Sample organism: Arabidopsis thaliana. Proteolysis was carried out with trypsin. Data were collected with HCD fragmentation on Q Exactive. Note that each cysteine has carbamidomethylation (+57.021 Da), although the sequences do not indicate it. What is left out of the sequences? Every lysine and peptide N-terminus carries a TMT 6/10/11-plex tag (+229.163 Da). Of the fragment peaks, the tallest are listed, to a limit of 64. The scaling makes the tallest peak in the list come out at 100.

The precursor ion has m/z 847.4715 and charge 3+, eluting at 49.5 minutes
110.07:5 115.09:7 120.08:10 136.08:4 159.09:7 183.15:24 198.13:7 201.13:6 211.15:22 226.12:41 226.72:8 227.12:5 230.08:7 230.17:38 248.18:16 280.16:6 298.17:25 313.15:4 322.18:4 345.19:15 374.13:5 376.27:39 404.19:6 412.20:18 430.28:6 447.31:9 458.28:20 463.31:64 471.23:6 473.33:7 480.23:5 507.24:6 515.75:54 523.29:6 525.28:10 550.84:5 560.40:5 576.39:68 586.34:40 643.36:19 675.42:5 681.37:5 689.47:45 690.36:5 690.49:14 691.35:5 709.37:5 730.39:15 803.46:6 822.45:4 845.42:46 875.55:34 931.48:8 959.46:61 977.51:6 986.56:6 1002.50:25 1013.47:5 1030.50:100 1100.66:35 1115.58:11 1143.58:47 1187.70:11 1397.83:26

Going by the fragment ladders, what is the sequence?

Taking the precursor at m/z 847.4715 with its charge of 3+, we get a neutral mass of 2539.393 Da.

For the y series, read from the C-terminus and start from water plus a proton (19.018):
y1 376.27: +357.25 = K(+229.16)
y2 463.31: +87.04 = S
y3 576.39: +113.08 = L/I
y4 689.47: +113.08 = L/I
y5 875.55: +186.08 = W
y7 1100.66: +225.11 = a gap that fits P + Q (order open)
y8 1187.70: +87.04 = S
y10 1397.83: +210.13 = a gap that fits L/I + P (order open)
Interval from the last y ion to the full peptide (MH+): 1142.57 = a gap, left open

b ions: N-terminus first, starting mass one proton (1.007):
b1 345.19: +344.18 = D with the terminal +229.16
b2 458.28: +113.09 = L/I
b3 586.34: +128.06 = Q
b4 643.36: +57.02 = G
b5 730.39: +87.03 = S
b6 845.42: +115.03 = D
b7 959.46: +114.04 = N
b8 1030.50: +71.04 = A
b9 1143.58: +113.08 = L/I

Together the steps give DLQGSDNAL<210.13>S<225.11>WLLSK, with each open stretch written as its mass. L stands for leucine or isoleucine, which have the same mass.

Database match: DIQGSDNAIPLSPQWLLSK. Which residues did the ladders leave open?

PL weighs 210.137, for the gap of 210.13.
PQ weighs 225.111, for the gap of 225.11.
Calculated mass 2539.405 Da; observed 2539.393 Da.

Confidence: 99%
Marked peaks: [(183.15, "int IP-28"), (211.15, "int IP"), (226.12, "int PQ"), (227.12, "int PQ iso1"), (230.17, "intact tag"), (280.16, "int PLS-18"), (298.17, "int PLS"), (313.15, "int SPQ"), (345.19, "b1"), (374.13, "int GSDN"), (376.27, "y1"), (412.20, "int PQW"), (430.28, "a2"), (458.28, "b2"), (463.31, "y2"), (523.29, "int PLSPQ"), (525.28, "int PQWL"), (550.84, "y7^2"), (576.39, "y3"), (586.34, "b3"), (643.36, "b4"), (689.47, "y4"), (709.37, "int PLSPQW"), (730.39, "b5"), (845.42, "b6"), (875.55, "y5"), (959.46, "b7"), (1002.50, "a8"), (1013.47, "b8-17"), (1030.50, "b8"), (1100.66, "y7"), (1115.58, "a9"), (1143.58, "b9"), (1187.70, "y8"), (1397.83, "y10")]